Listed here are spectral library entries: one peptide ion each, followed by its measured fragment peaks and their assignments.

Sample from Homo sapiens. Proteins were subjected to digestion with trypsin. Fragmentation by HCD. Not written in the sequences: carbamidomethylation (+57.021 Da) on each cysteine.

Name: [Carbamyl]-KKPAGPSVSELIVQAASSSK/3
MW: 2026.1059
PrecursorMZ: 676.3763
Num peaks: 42
120.081 11
129.102 65 y1-H2O
143.118 8
147.113 17 y1
155.082 14 internal-GP
175.119 13
185.165 13
199.181 13
217.082 21 internal-SE
226.119 9 internal-PAG
228.135 17 internal-VQ
234.145 17 y2
271.141 8 internal-QAA
283.177 12 b2-NH3
299.172 10 internal-VQA
321.177 23 y3
323.172 8 internal-PAGP
330.167 14 internal-SEL
370.209 10 internal-VQAA
390.740 12
408.209 33 y4
479.245 28 y5
491.263 11
509.274 8 internal-PAGPSV
550.283 63 y6
555.320 9
637.369 10
660.335 10 y7-H2O
661.313 42 y7-NH3
678.341 65 y7
777.411 100 y8
808.471 9 b8
838.428 9
853.448 10
890.495 59 y9
966.530 18
1003.574 19 y10
1024.549 12 b10
1079.614 10
1120.610 12 b11-NH3
1137.626 13 b11
1219.657 9 y12
Assignment confidence: secure

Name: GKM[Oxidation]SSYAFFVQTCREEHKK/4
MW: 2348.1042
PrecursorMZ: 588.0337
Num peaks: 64
101.072 4 immonium Q
102.056 3 immonium E
103.055 5
110.072 19 immonium H
120.081 100 immonium F
129.103 55 y1-H2O
130.087 9 y1-NH3
136.076 24 immonium Y
147.113 12 y1
175.120 4
186.124 5 b2
191.118 4 internal-AF-CO
201.124 3
207.113 3
219.115 3 internal-AF
219.149 10 internal-FV-CO
223.108 3
228.135 3 internal-VQ
235.075 3 internal-M[Oxidation]S
247.144 3 internal-FV
257.197 3 y2-H2O
260.198 3
266.161 5 internal-HK
267.149 9 internal-FF-CO
275.208 9 y2
295.145 6 internal-FF
321.650 4
357.169 3
397.233 5
412.266 5 y3
471.208 3
510.281 7
526.735 5
534.271 3
535.248 7
544.270 6 y8^2
584.781 10
594.280 3
599.298 3 y9-H2O^2
599.789 7 y9-NH3^2
608.299 11 y9^2
647.357 3
649.326 4 y10-NH3^2
657.833 19 y10^2
667.327 3
670.277 3
677.329 3 b7-CH4SO
702.859 2
722.857 4 y11-NH3^2
723.314 3 b7-H2O
731.367 18 y11^2
741.323 8 b7
742.315 3
793.460 8
804.900 9 y12^2
840.417 4 y13^2
888.392 4 b8
903.396 3
941.408 4
1040.458 4
1050.472 4
1052.469 2
1087.533 3 y8
1187.537 4
Assignment confidence: secure

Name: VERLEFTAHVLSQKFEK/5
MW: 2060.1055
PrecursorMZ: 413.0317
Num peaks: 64
110.072 82 immonium H
120.082 100 immonium F
129.103 71 y1-H2O
130.087 30 y1-NH3
147.114 35 y1
175.121 11
185.166 13
195.114 9
199.182 12
201.125 12 a2
203.123 11
209.105 20
209.141 17
214.120 11
235.109 21
237.136 18
240.136 17
249.126 12
258.145 16 y2-H2O
269.126 9
286.153 14
294.183 20
308.173 13 internal-AHV
310.153 10 internal-TAH
324.148 16
371.243 10
381.227 12 internal-ERL-H2O
399.237 13 internal-ERL
423.227 40 y3
428.231 10
428.737 13
440.253 9 y7^2
446.245 10
451.272 15
478.756 14
483.748 17
486.771 10
487.017 15
487.265 11
491.269 18
492.752 46
494.265 9
498.348 13
500.286 9
510.266 10
528.277 45 internal-ERLE
542.287 30 b9^2
551.322 14 y4
558.319 13 y9^2
564.355 27
568.268 13
598.830 9
601.371 16
633.342 11
643.357 9
644.359 11 y11^2
675.353 16
718.396 10
757.400 11 b6-NH3
758.393 13
766.414 23 y6
829.426 11
847.437 38
879.501 20 y7
Assignment confidence: secure